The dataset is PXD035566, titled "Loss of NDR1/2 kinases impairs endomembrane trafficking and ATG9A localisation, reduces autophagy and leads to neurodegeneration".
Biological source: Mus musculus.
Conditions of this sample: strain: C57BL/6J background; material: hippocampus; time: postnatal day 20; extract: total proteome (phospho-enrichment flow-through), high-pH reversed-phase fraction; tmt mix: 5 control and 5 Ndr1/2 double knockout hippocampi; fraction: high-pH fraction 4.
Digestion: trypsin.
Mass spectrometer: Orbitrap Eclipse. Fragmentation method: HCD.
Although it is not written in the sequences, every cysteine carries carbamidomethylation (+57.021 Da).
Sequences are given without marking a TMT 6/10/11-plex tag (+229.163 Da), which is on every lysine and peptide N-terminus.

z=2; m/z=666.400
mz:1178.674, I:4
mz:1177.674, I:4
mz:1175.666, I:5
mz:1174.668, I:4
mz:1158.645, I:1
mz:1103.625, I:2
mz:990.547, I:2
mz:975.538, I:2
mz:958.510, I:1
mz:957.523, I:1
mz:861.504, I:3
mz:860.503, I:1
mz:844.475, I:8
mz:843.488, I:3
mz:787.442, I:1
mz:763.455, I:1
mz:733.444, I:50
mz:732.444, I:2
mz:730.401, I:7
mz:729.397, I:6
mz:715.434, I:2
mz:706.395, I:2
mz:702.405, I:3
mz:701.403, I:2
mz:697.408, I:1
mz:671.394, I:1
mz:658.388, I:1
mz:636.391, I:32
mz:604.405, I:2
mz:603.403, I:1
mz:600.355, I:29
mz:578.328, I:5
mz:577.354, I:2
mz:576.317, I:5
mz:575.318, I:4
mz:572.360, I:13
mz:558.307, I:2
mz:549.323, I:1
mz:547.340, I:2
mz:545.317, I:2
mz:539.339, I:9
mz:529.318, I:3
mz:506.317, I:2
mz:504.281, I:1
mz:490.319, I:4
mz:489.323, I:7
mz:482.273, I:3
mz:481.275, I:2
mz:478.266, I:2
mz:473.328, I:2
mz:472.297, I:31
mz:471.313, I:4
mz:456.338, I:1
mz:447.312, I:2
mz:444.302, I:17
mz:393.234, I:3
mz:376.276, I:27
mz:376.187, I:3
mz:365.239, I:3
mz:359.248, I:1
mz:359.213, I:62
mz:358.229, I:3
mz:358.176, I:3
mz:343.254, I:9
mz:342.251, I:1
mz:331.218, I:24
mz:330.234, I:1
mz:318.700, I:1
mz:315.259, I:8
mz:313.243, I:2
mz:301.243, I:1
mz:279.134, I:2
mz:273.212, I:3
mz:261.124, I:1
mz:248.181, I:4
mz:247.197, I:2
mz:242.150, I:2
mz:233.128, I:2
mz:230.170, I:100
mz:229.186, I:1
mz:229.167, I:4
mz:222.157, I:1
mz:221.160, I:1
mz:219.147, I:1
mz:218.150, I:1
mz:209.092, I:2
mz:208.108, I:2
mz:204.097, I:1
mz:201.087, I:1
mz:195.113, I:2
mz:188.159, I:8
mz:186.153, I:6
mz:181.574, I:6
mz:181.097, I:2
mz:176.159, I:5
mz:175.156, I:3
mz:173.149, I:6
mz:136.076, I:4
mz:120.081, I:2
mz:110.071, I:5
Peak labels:
376.28	y1
490.32	y2
603.40	y3
732.44	y4
860.50	y6
343.25	b1
472.30	b2
529.32	b3
600.36	b4
729.40	b5
359.25	y1-NH3
315.26	a1
444.30	a2
572.36	a4
701.40	a5
230.17	whole tag
Potential peptides:
* LEGAEINK (confidence 0.99)
Formula: C53[13C]8H104N12[15N]2O18
Theoretical neutral mass: 1330.7862 Da
Intensity explained: 39%
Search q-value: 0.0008
Neutral mass: 1330.785 Da
Stretches of unproven order: none